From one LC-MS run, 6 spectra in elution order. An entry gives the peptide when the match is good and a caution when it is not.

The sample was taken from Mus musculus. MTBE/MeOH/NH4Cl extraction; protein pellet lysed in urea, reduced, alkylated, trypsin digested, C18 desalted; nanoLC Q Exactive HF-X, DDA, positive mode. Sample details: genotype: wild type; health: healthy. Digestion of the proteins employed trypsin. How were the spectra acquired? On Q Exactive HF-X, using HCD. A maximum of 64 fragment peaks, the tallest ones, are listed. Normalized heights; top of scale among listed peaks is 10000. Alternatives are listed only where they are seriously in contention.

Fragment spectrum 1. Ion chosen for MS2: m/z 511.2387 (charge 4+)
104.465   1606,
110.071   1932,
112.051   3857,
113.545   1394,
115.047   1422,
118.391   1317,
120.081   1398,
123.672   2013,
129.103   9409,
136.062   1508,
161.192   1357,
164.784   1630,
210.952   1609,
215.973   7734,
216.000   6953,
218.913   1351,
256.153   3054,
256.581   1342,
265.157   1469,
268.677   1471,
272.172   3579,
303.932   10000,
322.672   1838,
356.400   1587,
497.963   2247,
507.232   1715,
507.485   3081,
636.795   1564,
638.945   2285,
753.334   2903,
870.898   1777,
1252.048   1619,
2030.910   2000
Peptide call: KSSSFSEEKGESDDEKPR (60%) or something else (40%)
Peaks accounted for: 272.172 -> y2, 256.153 -> y4-H2O²⁺, 753.334 -> b7, 322.672 -> y5²⁺, 636.795 -> y11-NH3²⁺, 265.157 -> y4²⁺, 120.081 -> F immonium

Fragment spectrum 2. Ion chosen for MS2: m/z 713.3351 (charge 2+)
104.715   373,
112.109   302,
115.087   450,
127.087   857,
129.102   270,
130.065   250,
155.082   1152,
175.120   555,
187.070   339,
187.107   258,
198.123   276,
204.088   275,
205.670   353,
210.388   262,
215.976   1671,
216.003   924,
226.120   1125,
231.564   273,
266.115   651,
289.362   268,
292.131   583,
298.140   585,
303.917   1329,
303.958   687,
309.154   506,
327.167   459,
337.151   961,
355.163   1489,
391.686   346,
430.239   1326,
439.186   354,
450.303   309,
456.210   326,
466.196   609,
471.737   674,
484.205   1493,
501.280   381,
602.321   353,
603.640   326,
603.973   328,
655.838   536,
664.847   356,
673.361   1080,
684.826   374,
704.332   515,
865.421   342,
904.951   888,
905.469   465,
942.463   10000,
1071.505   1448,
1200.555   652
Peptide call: GPAEEPGDATAPGTR (99%)
Formula: C58H92N18O24
Precursor error: +1.7 ppm
Bond coverage: 10 of 14
Peaks accounted for: 942.463 -> y10, 484.205 -> b5, 355.163 -> b4, 1071.505 -> y11, 430.239 -> y4, 155.082 -> b2, 226.120 -> b3, 673.361 -> y7, 337.151 -> b4-H2O, 127.087 -> a2, 471.737 -> y10²⁺, 1200.555 -> y12, 466.196 -> b5-H2O, 298.140 -> int. PAE, 175.120 -> y1, 704.332 -> precursor-H2O²⁺, 327.167 -> a4, 501.280 -> y5, 684.826 -> y14²⁺, 602.321 -> y6, 187.070 -> int. DA, 456.210 -> a5, 198.123 -> a3

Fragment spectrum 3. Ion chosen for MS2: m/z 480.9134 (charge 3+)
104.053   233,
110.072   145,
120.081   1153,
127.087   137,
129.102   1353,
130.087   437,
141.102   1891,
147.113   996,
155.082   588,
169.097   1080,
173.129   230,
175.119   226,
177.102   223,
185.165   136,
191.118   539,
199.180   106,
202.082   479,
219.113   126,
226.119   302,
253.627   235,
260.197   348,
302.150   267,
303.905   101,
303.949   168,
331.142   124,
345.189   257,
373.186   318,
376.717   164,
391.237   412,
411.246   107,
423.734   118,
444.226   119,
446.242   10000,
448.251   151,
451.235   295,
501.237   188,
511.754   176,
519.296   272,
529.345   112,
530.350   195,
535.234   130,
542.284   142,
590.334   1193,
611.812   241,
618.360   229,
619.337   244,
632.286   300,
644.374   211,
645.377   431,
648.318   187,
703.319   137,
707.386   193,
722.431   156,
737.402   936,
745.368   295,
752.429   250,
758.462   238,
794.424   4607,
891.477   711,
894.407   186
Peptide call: AFSLKEDQMLMK (90%)
Formula: C63H105N15O19S2
Precursor error: +2.2 ppm
Bond coverage: 5 of 11
Peaks accounted for: 129.102 -> y1-H2O, 120.081 -> F immonium, 147.113 -> y1, 191.118 -> a2, 130.087 -> y1-NH3, 391.237 -> y3, 611.812 -> y10²⁺, 104.053 -> M immonium, 894.407 -> y7, 511.754 -> y8²⁺, 219.113 -> b2

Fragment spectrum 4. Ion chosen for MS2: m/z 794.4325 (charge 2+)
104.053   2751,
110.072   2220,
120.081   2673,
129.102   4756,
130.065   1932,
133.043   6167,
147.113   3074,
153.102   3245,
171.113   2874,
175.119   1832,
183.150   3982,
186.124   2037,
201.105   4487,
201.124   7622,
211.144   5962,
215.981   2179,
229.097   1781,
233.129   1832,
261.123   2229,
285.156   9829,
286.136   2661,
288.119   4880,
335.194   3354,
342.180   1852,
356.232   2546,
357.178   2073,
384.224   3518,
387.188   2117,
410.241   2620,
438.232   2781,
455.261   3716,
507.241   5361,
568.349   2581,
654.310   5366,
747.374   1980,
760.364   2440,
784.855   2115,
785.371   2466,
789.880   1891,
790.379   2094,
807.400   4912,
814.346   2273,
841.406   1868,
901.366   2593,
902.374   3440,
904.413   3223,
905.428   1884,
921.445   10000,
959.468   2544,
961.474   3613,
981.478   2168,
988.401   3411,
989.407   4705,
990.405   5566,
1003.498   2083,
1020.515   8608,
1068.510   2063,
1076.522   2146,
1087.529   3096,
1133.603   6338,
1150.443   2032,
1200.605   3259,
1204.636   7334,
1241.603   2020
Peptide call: GLNVALVNGSTGQVMK (99%)
Formula: C67H118N20O22S
Precursor error: +3.4 ppm
Bond coverage: 8 of 15
Peaks accounted for: 921.445 -> y9, 285.156 -> b3, 1020.515 -> y10, 1204.636 -> y12, 1133.603 -> y11, 807.400 -> y8, 129.102 -> y1-H2O, 455.261 -> b5, 384.224 -> b4, 153.102 -> b2-H2O, 904.413 -> y9-NH3, 147.113 -> y1, 171.113 -> b2, 438.232 -> b5-NH3, 104.053 -> M immonium, 568.349 -> b6, 356.232 -> a4, 790.379 -> y8-NH3

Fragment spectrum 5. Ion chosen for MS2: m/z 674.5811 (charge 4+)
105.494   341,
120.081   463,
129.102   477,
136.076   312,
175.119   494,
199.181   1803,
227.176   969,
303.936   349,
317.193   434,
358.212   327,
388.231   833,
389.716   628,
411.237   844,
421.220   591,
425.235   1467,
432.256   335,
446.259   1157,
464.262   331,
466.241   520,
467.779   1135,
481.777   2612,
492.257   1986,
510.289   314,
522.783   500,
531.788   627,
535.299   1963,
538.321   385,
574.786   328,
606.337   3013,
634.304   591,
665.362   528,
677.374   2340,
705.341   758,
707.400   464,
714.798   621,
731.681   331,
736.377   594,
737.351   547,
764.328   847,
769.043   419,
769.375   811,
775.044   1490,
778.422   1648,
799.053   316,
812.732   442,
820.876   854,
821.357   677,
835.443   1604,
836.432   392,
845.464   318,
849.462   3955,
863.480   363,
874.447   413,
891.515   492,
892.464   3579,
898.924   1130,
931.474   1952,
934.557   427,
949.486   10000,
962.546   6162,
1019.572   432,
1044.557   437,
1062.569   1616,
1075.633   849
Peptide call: ILEDLDSLGVLVC[Carbamidomethyl]YMHNHNHSTK (60%) or something else (40%)
Peaks accounted for: 199.181 -> a2, 898.924 -> y15²⁺, 227.176 -> b2, 820.876 -> y13²⁺, 764.328 -> y12²⁺, 705.341 -> y6-H2O, 714.798 -> y11²⁺, 129.102 -> y1-H2O, 136.076 -> Y immonium

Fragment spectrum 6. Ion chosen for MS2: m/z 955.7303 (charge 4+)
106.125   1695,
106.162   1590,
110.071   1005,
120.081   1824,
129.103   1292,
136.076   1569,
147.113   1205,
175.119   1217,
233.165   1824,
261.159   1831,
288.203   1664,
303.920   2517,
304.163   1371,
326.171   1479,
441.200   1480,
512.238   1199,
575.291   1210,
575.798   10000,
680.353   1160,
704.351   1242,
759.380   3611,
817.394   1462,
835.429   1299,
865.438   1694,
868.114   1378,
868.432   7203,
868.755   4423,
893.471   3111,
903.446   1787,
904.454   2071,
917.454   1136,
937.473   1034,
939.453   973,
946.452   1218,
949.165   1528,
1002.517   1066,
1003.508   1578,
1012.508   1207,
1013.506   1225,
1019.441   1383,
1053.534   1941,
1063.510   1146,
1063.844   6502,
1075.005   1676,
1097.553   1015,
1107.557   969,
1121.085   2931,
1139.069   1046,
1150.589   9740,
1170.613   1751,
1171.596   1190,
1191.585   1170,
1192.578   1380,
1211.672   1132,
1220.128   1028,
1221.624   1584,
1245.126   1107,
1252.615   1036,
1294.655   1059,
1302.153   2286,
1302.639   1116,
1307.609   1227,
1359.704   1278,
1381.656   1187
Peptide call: KKC[Carbamidomethyl]LGELIC[Carbamidomethyl]TLNAANVPAGTEVVC[Carbamidomethyl]APPTAYIDFAR (90%)
Formula: C167H271N45O51S3
Precursor error: -6.2 ppm
Bond coverage: 10 of 34
Peaks accounted for: 575.798 -> y10²⁺, 1150.589 -> y10, 893.471 -> b16²⁺, 1121.085 -> b21²⁺, 1053.534 -> y9, 120.081 -> F immonium, 1170.613 -> b22²⁺, 1221.624 -> y11, 136.076 -> Y immonium, 835.429 -> b15-NH3²⁺, 129.103 -> b2²⁺, 175.119 -> y1, 1381.656 -> y12, 1252.615 -> y24²⁺, 1220.128 -> b23²⁺, 939.453 -> y8-NH3